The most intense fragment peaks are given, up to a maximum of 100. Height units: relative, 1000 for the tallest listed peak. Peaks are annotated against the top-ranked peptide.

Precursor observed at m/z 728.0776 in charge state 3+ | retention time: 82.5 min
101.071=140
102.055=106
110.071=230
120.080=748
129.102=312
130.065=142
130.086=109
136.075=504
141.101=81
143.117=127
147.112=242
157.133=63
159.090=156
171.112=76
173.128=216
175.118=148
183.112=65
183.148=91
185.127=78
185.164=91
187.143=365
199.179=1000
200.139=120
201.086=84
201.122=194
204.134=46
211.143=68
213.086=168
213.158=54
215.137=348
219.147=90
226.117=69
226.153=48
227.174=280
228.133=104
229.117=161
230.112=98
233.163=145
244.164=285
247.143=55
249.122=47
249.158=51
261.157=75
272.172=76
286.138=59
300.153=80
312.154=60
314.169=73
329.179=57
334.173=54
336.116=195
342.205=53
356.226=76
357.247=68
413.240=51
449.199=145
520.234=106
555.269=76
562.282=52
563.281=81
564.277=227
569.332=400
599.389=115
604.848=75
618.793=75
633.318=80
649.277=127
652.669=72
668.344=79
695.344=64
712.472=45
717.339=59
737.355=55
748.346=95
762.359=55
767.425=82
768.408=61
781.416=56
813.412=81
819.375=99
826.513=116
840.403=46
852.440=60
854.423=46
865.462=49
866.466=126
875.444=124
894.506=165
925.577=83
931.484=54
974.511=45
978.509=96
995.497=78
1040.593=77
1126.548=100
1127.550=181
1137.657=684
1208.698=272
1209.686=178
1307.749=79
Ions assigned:
mz,ion
199.179,a2
1137.657,y9
136.075,imm(Y)
569.332,y9^2
129.102,y1-H2O
244.164,y2
227.174,b2
1208.698,y10
147.112,y1
336.116,internal DGY
449.199,internal IDGY
875.444,b8
826.513,y6
599.389,y4
130.086,y1-NH3
102.055,imm(E)
978.509,y17^2
925.577,y7
300.153,internal AEV
1307.749,y11
1040.593,y8
604.848,y10^2
314.169,internal LAE
357.247,y3
312.154,internal PDV
286.138,internal IDG
781.416,internal PDVNLK[GG]
334.173,internal GYL
342.205,b3
562.282,b5
413.240,internal LAEV
226.153,y2-H2O
712.472,y5
974.511,b9
Rank 1: LIDGYLAEVAPDVNLK[GG]LPK [firm, 99%]
Chemical formula: C100H164N24O30
Calculated mass: 2181.2045 Da
Error: +3.0 ppm
Bond coverage: 14 of 18
Measured neutral mass: 2181.211 Da
Order taken from the database: G4-Y5, L6-E8

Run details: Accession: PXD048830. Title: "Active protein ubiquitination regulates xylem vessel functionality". Origin (species): Arabidopsis thaliana. Arabidopsis seedlings carrying inducible VND7-VP16-GR, vector control, and seiv6 or seiv9 suppressor mutants were treated with dexamethasone or DMSO for 6 h. Ubiquitinated peptides were enriched and profiled to see how VND7 induction changes ubiquitination and how seiv mutations disturb it. Sample details: material: seedling; treatment: dexamethasone (DEX); dose: 10 uM; time: 6 h; medium: Murashige and Skoog medium; extract: ubiquitin remnant (K-ε-GG) peptide immunoprecipitation. Proteins were subjected to digestion with trypsin. The instrument was Q Exactive Plus, and the fragmentation method was HCD.